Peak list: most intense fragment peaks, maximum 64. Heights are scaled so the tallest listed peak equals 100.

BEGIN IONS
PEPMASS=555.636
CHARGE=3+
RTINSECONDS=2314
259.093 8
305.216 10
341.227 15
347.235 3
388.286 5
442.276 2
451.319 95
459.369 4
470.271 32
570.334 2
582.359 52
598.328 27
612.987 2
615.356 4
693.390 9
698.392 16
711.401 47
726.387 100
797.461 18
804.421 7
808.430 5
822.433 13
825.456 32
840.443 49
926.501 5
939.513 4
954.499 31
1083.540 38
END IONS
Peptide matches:
* RALEQQVEEMK(+304.21) [99%]
Modifications: a TMTpro tag on K11; Elemental formula: C64[13C]7H122N18[15N]2O23S; Theoretical neutral mass: 1663.8888 Da; Backbone bonds with an ion: 8 of 10; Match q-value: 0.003; From protein: Myosin-9 (MYH9, P35579); Taxon: Homo sapiens
Fragment annotation: {"y1": 451.319, "y2": 582.359, "y3": 711.401, "y4": 840.443, "y5": 939.513, "b3": 341.227, "b4": 470.271, "b5": 598.328, "b6": 726.387, "b7": 825.456, "b8": 954.499, "b9": 1083.540, "y3-H2O": 693.390, "y4-H2O": 822.433, "b7-NH3": 808.430, "a4": 442.276, "a5": 570.334, "a6": 698.392, "a7": 797.461, "a8": 926.501, "EE internal": 259.093, "whole tag": 305.216}

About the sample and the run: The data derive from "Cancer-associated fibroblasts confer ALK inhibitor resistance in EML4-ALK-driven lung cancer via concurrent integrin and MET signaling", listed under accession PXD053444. The sample was obtained from Homo sapiens. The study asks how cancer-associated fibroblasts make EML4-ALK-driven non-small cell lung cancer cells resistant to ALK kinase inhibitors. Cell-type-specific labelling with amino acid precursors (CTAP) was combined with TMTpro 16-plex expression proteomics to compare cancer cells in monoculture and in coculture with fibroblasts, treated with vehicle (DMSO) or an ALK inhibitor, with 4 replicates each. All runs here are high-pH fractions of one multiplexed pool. Sample conditions: run type: fraction series; extract: whole proteome (no phospho-enrichment); tmt channels: vehicle (DMSO) or ALK inhibitor (AL1), monoculture or coculture with fibroblasts, 4 replicates each; fraction: 02. Digestion was done with trypsin. Mass spectrometer used: Q Exactive.